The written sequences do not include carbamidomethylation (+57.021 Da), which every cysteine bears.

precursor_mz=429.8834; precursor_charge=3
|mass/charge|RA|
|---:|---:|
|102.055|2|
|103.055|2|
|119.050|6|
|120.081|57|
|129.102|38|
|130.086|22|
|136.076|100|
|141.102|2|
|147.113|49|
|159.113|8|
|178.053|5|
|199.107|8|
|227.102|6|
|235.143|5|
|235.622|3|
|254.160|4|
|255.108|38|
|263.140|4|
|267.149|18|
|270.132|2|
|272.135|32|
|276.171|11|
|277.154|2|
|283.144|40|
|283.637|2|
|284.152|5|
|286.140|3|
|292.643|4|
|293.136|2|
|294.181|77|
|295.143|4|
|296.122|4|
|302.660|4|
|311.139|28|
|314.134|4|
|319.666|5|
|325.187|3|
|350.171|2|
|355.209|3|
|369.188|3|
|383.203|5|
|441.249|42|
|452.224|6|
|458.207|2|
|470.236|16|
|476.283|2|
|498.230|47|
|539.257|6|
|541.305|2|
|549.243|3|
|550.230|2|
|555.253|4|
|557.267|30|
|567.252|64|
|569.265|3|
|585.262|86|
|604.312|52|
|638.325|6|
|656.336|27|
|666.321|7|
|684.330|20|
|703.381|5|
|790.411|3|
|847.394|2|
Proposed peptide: DRPESVYFFK
Match probability: 99%
Also possible: nothing close
Elemental formula: C61H86N14O17; Theoretical neutral mass: 1286.6295 Da; Mass error: -0.9 ppm; Intensity explained: 92%; Cleavages seen: 8 of 9; Observed mass: 1286.628 Da
Peak labels:
imm Y 136.076
b(5) 585.262
y(2) 294.181
b(5)-18 567.252
imm F 120.081
y(4) 604.312
y(1) 147.113
b(4) 498.230
y(3) 441.249
int. YF-28 283.144
y(1)-18 129.102
b(2)-17 255.108
b(2) 272.135
a(5) 557.267
int. YF 311.139
a(6) 656.336
y(1)-17 130.086
b(6) 684.330
int. FF-28 267.149
a(4) 470.236
y(2)-18 276.171
int. PE-28 199.107
b(6)-18 666.321
int. PE 227.102
y(5) 703.381
int. RPE 383.203
int. VY-28 235.143
int. PES-18 296.122
int. FF 295.143
int. RP 254.160
int. VY 263.140
y(4)^2 302.660
int. PES 314.134
b(3) 369.188
y(6) 790.411
int. YFF 458.207
b(7) 847.394
imm E 102.055
int. SVY 350.171
b(5)^2 293.136
y(2)-17 277.154

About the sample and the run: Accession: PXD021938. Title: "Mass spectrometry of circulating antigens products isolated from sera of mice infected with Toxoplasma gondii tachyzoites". Recorded for this sample: organism: Mus musculus infected with Toxoplasma gondii; material: serum; treatment: infection with T. gondii RH tachyzoites; time: 60 h post-infection; extract: immunoprecipitation with anti-ESA mouse serum, SDS-PAGE. Protein cleavage by trypsin. These spectra were measured on Q Exactive HF.